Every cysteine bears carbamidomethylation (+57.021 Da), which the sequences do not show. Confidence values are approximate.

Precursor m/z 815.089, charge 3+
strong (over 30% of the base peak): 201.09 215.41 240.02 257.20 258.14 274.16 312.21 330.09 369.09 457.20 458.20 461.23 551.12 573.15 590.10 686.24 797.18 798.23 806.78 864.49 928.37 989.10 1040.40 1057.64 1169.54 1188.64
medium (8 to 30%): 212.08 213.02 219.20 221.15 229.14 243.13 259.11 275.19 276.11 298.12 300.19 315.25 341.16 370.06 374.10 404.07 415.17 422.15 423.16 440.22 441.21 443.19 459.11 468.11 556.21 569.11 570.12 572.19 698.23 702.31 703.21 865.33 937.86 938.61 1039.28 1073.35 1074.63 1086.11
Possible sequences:
* ICDQISDSILDEILKKDPNAR (90%)
Calculated mass: 2442.2424 Da
Bond coverage: 5 of 20
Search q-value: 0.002
Protein: S-adenosylmethionine synthase (metK, P54419)
Residues: 21-41
Species: Bacillus subtilis
Neutral mass: 2442.245 Da
Residues whose order the peaks leave open: I1-C2, D3-D7, S8-L10, D11-K16, P18-R21
What each peak is:
457.20 y4
572.19 y5 +D
806.78 y14²⁺
274.16 b2 +IC
573.15 b10²⁺
440.22 y4-NH3
229.14 y2-NH3 or y4²⁺

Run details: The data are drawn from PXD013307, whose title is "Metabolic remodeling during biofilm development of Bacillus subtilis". The origin of the sample is Bacillus subtilis subsp. subtilis NCIB 3610 = ATCC 6051 = DSM 10. Sample conditions: strain: NCIB 3610; material: pellicle biofilm cells; time: 32 h. Protein digestion was performed with trypsin. Fragmented by HCD. The fragment scans are low resolution (about ±0.5 m/z).